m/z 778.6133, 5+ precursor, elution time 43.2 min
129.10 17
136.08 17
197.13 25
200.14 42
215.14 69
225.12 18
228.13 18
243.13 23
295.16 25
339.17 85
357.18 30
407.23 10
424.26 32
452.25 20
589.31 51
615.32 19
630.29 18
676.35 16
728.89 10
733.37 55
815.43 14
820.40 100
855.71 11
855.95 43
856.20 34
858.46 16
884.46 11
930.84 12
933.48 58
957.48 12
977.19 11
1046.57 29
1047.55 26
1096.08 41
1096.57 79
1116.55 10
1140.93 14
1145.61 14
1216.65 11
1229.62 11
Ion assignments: 589.31 = y(5); 295.16 = y(5)++; 676.35 = y(6); 733.37 = y(7); 820.40 = y(8); 933.48 = y(9); 1046.57 = y(10); 1047.55 = y(19)++; 1096.08 = y(20)++; 930.84 = y(25)+++; 243.13 = b(2); 357.18 = b(3); 225.12 = b(2)-H2O; 339.17 = b(3)-H2O; 452.25 = b(4)-H2O; 615.32 = b(5)-H2O; 215.14 = a(2); 200.14 = int KA; 228.13 = int LN; 136.08 = imm. Y
Candidate: ELNIYSEIHPFNKIPTNLEEYKAVILSGSPMSVR (confidence 90%)
Modified residues: none | Calculated monoisotopic mass: 3888.0132 Da | Mass error: +4.4 ppm | Bond coverage: 11 of 33 | From protein: GMP synthase [glutamine-hydrolyzing] (guaA, F0RH22) | Precursor neutral mass: 3888.030 Da | Residues the ladder does not order: E1-L2, I4-H9, P10-I14, T16-V24, P30-R34

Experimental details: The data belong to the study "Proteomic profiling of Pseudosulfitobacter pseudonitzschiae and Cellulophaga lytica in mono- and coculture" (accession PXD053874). Species listed for the study: Cellulophaga lytica and Pseudosulfitobacter pseudonitzschiae. Conditions of this sample: material: cells from agar colonies; medium: RMAR agar (1.2% agar). For digestion, trypsin was used. Instrument used: Orbitrap Exploris 480. Fragmentation used: HCD.